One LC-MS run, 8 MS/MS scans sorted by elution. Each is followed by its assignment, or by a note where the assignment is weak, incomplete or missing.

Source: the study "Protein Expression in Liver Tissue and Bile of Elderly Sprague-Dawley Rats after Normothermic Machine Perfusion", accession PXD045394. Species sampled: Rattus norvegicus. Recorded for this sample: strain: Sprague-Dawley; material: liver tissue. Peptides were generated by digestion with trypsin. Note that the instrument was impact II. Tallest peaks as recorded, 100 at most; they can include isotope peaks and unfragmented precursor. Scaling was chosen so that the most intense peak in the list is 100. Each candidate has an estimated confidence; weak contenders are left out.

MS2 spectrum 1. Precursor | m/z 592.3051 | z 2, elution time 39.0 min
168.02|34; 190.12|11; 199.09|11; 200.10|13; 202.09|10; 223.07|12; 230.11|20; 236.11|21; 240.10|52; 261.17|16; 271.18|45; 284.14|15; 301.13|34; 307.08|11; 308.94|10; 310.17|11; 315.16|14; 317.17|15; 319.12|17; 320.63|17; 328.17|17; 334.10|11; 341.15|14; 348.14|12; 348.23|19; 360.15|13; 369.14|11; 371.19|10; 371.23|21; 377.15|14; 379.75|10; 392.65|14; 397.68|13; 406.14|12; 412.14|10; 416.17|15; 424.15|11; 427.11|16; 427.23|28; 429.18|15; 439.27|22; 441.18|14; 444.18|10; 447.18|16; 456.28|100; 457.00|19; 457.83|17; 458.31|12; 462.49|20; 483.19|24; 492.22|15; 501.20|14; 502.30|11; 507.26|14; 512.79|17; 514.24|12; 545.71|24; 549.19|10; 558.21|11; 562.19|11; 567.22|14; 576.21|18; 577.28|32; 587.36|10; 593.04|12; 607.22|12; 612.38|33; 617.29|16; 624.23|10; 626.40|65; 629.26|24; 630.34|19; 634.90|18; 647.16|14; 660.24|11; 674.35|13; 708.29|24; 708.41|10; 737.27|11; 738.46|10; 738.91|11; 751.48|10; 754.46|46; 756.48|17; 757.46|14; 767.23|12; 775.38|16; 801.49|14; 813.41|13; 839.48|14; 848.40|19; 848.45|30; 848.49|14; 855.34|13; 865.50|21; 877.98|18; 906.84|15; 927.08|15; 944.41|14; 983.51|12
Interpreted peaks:
m/z 456.28: y4
m/z 626.40: y6
m/z 754.46: y7
m/z 558.21: b5
m/z 629.26: b6
m/z 271.18: y2-17
m/z 439.27: y4-17
m/z 865.50: y8-17
m/z 412.14: b4-18
Candidate sequences: {"N(deam)GEQQAVPALR": "55%"}

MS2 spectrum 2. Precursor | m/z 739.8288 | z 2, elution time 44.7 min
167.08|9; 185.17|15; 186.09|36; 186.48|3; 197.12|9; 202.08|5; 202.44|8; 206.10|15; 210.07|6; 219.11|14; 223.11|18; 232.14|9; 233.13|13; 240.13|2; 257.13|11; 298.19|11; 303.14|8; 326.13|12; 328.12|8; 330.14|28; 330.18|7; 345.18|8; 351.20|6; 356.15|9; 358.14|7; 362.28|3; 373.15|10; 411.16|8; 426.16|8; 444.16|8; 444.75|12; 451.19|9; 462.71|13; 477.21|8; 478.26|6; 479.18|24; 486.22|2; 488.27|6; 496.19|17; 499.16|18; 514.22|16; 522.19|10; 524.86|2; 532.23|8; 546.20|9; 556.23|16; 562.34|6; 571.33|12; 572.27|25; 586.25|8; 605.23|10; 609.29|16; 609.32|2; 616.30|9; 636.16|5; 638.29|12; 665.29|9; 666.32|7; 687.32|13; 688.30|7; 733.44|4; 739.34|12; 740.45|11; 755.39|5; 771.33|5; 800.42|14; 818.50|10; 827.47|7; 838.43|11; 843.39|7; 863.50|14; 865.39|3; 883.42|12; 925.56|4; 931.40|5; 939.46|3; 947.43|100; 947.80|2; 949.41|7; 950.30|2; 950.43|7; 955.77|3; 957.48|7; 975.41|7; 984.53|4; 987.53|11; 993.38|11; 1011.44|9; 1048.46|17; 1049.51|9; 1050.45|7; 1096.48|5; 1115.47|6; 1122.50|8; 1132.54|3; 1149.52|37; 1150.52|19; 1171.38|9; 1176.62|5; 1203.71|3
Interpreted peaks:
m/z 572.27: y4
m/z 687.32: y5
m/z 947.43: y7
m/z 1048.46: y8
m/z 1149.52: y9
m/z 202.08: b3
m/z 330.14: b4
m/z 532.23: b6
m/z 514.22: b6-18
m/z 426.16: internal YDF
m/z 1150.52: y9+i
Candidate sequences: {"SGGQTTPYDFYSR": "99%"}

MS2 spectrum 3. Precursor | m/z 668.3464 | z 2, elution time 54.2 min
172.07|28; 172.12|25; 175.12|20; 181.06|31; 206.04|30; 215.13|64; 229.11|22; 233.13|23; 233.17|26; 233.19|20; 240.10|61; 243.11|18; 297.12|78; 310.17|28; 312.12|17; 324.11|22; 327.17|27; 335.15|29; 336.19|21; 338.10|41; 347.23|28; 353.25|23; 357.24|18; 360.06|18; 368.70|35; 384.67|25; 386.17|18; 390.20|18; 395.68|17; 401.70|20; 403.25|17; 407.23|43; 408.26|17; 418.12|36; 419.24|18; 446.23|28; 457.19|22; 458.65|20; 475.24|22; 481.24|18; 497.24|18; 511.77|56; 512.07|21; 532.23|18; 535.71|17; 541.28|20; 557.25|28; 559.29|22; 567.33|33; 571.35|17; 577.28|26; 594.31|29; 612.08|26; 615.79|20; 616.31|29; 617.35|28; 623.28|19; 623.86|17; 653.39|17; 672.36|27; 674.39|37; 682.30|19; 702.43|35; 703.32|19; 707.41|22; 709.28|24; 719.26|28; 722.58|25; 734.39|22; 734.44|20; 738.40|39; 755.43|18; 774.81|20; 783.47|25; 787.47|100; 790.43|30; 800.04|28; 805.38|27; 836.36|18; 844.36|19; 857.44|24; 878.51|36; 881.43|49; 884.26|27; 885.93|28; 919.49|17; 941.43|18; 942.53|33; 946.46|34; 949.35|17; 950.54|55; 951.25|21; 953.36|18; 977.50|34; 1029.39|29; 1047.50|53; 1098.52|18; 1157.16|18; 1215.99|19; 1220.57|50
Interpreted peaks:
m/z 310.17: y2
m/z 407.23: y3
m/z 674.39: y6
m/z 787.47: y7
m/z 950.54: y8
m/z 386.17: b4
m/z 390.20: y3-17
m/z 240.10: b2-18
m/z 297.12: b3-18
Candidate sequences: {"EQGAYLGPLPYK": "75%"}

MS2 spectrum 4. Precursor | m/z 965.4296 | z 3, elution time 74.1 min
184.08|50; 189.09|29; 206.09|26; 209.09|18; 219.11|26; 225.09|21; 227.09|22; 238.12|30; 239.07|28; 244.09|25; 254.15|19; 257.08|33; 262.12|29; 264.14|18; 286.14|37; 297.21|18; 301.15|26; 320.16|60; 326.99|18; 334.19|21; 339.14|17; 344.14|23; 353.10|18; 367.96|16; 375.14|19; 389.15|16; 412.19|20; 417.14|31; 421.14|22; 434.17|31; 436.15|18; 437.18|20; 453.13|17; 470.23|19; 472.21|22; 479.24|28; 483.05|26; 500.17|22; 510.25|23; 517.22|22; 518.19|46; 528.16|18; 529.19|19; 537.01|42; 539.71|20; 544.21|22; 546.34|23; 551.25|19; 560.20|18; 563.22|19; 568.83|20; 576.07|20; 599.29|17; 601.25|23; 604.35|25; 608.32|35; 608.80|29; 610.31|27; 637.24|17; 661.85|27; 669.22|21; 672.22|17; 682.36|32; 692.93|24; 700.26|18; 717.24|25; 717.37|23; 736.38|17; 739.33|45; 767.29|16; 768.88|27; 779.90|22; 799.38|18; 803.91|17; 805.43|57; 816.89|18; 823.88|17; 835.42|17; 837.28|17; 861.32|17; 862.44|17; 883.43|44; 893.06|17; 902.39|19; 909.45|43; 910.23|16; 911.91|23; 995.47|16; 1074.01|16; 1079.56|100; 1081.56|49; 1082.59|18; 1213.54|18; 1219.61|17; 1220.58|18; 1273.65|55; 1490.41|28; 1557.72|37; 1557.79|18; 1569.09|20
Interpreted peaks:
m/z 608.32: y5
m/z 736.38: y6
m/z 883.43: y7
m/z 1079.56: y9
m/z 608.80: y10^2
m/z 1273.65: y11
m/z 1557.79: y14
m/z 909.45: y16^2
m/z 434.17: b4
m/z 563.22: b5
m/z 835.42: y15-17^2
m/z 417.14: b4-17
Candidate sequences: {"GDFNESTYYMEGNLGHPVFQTQFGR": "90%"}
Taxon: Rattus norvegicus

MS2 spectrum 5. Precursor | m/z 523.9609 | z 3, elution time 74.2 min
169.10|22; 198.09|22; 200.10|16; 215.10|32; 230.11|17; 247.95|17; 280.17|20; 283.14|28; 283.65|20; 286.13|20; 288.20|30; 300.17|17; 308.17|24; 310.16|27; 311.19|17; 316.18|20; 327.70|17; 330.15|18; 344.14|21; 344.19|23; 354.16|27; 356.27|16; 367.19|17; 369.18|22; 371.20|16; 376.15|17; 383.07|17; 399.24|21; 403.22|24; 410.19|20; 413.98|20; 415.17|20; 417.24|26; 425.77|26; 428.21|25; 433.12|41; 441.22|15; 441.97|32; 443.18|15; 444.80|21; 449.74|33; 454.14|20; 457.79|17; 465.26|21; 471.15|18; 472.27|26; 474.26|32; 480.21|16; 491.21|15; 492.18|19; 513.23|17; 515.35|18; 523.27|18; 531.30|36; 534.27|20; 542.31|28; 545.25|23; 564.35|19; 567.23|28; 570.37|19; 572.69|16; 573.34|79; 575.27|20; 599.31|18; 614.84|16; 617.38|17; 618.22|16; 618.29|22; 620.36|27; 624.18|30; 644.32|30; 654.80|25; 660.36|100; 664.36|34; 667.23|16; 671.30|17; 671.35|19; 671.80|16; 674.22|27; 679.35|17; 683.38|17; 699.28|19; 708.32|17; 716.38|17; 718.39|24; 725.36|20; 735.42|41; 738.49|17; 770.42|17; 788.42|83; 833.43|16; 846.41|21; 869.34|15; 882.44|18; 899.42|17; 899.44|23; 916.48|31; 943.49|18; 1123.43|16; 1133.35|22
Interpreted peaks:
m/z 573.34: y5
m/z 660.36: y6
m/z 788.42: y7
m/z 916.48: y8
m/z 300.17: b2
m/z 399.24: y3-18
m/z 770.42: y7-18
m/z 899.44: y8-17
m/z 449.74: y8-18^2
Candidate sequences: {"LWAAVLQQSGVLER": "85%"}
Taxon: Rattus norvegicus

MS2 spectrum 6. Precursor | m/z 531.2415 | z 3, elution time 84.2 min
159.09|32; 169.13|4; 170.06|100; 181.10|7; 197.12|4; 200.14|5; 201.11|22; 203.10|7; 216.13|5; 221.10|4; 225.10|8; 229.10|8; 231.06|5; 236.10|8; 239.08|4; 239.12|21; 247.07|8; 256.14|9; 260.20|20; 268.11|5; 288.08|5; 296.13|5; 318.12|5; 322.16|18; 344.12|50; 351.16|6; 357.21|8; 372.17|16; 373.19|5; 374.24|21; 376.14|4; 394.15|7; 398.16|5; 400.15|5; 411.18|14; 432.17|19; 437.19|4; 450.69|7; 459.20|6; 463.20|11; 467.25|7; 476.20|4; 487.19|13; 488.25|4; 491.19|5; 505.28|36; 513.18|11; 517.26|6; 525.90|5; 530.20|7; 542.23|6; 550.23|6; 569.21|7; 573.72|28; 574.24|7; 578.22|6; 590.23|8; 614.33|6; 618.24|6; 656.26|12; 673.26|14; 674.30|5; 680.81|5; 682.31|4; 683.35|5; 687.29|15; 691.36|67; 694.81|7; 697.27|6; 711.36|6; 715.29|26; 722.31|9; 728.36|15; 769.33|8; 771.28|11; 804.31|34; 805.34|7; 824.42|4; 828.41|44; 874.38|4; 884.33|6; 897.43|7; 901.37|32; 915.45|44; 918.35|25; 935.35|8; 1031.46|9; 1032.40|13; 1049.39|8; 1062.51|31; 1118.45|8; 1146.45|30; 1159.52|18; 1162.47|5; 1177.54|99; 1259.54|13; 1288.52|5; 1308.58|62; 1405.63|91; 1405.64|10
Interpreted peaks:
m/z 260.20: y2
m/z 374.24: y3
m/z 505.28: y4
m/z 691.36: y5
m/z 828.41: y6
m/z 915.45: y7
m/z 1062.51: y8
m/z 1177.54: y9
m/z 1308.58: y10
m/z 1405.64: y11
m/z 901.37: b7
m/z 357.21: y3-17
m/z 488.25: y4-17
m/z 897.43: y7-18
m/z 1159.52: y9-18
m/z 694.81: y11-17^2
m/z 256.14: a2
m/z 344.12: internal PMD
m/z 372.17: internal FSH
m/z 411.18: internal SHW
m/z 432.17: internal WMN
m/z 487.19: internal DFSH
m/z 578.22: internal PMDFS
m/z 715.29: internal PMDFSH
m/z 159.09: imm W
Candidate sequences: {"WPMDFSHWMNIK": "99%"}

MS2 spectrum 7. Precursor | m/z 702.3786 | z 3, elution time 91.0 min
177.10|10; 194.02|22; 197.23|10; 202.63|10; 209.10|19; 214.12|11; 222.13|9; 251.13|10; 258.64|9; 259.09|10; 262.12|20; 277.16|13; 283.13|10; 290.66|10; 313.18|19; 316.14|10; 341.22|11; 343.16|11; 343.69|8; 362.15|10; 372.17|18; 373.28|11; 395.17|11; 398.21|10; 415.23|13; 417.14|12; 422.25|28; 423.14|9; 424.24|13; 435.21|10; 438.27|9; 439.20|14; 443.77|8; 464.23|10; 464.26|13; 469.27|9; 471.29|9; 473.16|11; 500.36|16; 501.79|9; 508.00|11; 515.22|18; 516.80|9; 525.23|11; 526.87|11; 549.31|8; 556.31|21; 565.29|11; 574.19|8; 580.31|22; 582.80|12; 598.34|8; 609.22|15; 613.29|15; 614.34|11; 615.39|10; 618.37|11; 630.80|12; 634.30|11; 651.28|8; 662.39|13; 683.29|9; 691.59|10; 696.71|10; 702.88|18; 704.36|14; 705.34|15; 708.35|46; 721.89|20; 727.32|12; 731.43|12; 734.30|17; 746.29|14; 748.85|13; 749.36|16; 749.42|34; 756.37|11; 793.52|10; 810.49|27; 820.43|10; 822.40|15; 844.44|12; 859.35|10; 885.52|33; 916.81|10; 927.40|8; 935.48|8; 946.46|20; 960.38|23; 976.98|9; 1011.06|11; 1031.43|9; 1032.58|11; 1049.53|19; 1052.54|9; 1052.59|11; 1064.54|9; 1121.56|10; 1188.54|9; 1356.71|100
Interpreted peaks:
m/z 708.35: y5
m/z 822.40: y6
m/z 935.48: y7
m/z 1049.53: y8
m/z 1356.71: y11
m/z 549.31: b5
m/z 662.39: b6
m/z 749.42: b7
m/z 277.16: y2-17
m/z 731.43: b7-18
m/z 415.23: b8-17^2
m/z 696.71: precursor-17^3
m/z 438.27: internal PLNL
Candidate sequences: {"AHILNLSPPLNLNPMWFK": "90%"}

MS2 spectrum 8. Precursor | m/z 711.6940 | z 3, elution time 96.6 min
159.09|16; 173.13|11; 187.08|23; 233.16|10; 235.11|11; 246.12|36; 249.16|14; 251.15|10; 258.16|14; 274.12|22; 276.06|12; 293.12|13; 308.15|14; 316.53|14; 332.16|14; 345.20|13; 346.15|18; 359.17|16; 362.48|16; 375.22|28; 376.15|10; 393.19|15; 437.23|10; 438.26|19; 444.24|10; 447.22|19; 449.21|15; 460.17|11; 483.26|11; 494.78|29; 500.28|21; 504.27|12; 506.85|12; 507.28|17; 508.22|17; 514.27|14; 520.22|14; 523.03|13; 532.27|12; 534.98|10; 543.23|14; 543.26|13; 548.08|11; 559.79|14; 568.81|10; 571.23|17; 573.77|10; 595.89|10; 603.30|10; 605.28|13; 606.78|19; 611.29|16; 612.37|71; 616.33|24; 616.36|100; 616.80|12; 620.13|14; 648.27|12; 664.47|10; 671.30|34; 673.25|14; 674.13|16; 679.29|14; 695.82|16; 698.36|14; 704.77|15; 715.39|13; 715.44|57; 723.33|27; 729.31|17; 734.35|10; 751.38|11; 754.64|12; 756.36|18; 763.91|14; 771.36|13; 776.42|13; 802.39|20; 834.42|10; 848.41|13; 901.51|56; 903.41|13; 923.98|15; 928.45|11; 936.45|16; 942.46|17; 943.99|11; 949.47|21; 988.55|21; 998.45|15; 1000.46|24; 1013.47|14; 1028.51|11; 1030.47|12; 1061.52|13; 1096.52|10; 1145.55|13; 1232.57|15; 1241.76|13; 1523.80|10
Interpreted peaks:
m/z 375.22: y3
m/z 616.36: y5
m/z 715.44: y6
m/z 901.51: y7
m/z 988.55: y8
m/z 494.78: y8^2
m/z 1523.80: y13
m/z 1145.55: b10
m/z 1232.57: b11
m/z 616.80: b11^2
m/z 559.79: y9-17^2
m/z 943.99: y16-18^2
m/z 928.45: b16-18^2
Candidate sequences: {"VELMHPSFGFSWVLQDLK": "40%"}